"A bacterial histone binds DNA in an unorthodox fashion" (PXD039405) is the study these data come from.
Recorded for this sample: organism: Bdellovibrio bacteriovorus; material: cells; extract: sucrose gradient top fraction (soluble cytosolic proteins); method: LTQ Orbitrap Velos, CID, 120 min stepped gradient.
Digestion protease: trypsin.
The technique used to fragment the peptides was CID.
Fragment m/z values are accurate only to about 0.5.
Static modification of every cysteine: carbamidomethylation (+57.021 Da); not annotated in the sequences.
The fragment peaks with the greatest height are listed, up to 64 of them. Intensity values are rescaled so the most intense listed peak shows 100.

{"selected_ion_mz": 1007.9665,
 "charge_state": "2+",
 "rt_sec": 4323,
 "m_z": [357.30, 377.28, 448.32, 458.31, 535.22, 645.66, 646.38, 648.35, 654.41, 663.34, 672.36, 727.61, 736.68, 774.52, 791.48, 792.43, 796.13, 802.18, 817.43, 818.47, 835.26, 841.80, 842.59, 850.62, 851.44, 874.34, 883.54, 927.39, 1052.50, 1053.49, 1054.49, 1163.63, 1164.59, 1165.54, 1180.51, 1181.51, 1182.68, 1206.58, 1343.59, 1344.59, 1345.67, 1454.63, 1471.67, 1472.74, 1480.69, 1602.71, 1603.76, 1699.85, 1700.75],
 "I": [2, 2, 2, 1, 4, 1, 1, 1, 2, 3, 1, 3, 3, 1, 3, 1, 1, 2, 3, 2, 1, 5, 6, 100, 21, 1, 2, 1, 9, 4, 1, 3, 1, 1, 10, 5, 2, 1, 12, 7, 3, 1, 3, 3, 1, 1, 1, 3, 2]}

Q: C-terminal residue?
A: Lysine, K.

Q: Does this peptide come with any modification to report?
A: Negative.

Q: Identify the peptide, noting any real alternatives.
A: {"TLTPMQYQCTQQSATEK": 0.99}

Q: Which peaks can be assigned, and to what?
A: y3 at 377.28; y5 at 535.22; y6 at 663.34; b6 at 672.36; y7 at 791.48; y7 M+1 at 792.43; b7-H2O at 817.43; y14(2+) at 850.62; y9 at 1052.50; y9 M+1 at 1053.49; y10-NH3 at 1163.63; y10-NH3 M+1 at 1164.59; y10 at 1180.51; y10 M+1 at 1181.51; b10-H2O at 1206.58; y11 at 1343.59; y11 M+1 at 1344.59; y12 at 1471.67; y12 M+1 at 1472.74; b12 at 1480.69; y14 at 1699.85; y14 M+1 at 1700.75

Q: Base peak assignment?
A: mz=850.62; ion=y14(2+); description=the last 14 residues (PMQYQCTQQSATEK), charge 2+

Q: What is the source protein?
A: peptide-methionine (R)-S-oxide reductase (Bd1365, Q6MN95, Bdellovibrio bacteriovorus), residues 34 to 50.